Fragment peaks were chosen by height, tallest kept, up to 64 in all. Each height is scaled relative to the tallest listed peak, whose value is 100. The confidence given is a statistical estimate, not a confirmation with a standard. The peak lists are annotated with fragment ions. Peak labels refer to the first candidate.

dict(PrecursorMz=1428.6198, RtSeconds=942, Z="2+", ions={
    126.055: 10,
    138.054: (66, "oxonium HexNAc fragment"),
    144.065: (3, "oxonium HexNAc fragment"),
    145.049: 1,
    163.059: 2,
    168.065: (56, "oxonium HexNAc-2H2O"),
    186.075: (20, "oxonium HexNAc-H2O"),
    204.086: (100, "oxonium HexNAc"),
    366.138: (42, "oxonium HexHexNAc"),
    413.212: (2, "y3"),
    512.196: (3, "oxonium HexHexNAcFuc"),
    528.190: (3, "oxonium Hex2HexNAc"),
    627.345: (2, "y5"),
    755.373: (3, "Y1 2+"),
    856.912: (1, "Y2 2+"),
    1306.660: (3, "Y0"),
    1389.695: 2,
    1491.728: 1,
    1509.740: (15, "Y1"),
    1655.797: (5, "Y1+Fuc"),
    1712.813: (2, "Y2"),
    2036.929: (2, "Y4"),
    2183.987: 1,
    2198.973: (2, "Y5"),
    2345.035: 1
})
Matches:
1. TYNTSITIHEK, glycosylated (about 1550 Da of glycan, composition uncertain) | high, 90%
Measured neutral mass: 2855.225 Da

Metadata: organism=Mus musculus. Recorded for this sample: material: prostate tissue small extracellular vesicles; extract: ultracentrifugation with iodixanol density cushion. Digestion protease: trypsin. Recorded with HCD fragmentation (instrument: Q Exactive HF).